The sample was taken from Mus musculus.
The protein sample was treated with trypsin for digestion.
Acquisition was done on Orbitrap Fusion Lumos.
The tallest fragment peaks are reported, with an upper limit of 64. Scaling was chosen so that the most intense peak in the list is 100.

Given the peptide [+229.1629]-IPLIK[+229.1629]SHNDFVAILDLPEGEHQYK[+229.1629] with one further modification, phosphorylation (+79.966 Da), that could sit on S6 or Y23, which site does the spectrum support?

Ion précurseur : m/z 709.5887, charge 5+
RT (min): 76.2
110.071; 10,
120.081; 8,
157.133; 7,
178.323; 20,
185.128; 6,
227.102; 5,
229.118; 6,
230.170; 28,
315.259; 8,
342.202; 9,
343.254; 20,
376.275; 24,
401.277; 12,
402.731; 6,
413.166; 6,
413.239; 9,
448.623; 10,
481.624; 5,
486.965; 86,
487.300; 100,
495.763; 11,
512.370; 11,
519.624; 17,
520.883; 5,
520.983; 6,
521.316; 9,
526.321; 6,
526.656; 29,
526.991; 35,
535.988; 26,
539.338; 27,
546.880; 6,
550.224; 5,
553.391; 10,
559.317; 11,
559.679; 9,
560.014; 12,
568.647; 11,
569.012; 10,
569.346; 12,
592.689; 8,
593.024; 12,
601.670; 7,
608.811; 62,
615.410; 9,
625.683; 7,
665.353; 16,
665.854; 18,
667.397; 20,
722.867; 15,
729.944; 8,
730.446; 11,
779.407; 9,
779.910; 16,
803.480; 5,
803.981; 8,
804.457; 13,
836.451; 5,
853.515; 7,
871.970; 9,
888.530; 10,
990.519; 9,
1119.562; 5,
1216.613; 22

The modification resides on S6; written in full, [+229.1629]-IPLIK[+229.1629]S[+79.9663]HNDFVAILDLPEGEHQYK[+229.1629]. The fragment evidence, y2 at 539.338, y8²⁺ at 608.811 and y8 at 1216.613, agrees with S6 but not with Y23.

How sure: 99%
Peak labels:
376.275: y1
539.338: y2
667.397: y3
804.457: y4
402.731: y4²⁺
990.519: y6
495.763: y6²⁺
1119.562: y7
1216.613: y8
608.811: y8²⁺
665.353: y9²⁺
722.867: y10²⁺
779.407: y11²⁺
343.254: b1
553.391: b3
512.370: b5²⁺
519.624: b9³⁺
568.647: b10³⁺
601.670: b11³⁺
546.880: b6-H3PO4²⁺
615.410: b7-H3PO4²⁺
729.944: b9-H3PO4²⁺
803.480: b10-H3PO4²⁺
888.530: b12-H3PO4²⁺
315.259: a1
342.202: int. ILD
413.166: int. PEGE
413.239: int. AILD
550.224: int. PEGEH
110.071: imm. H
120.081: imm. F
230.170: whole tag
665.854: y9²⁺ 13C
730.446: b9-H3PO4²⁺ 13C
779.910: y11²⁺ 13C
803.981: b10-H3PO4²⁺ 13C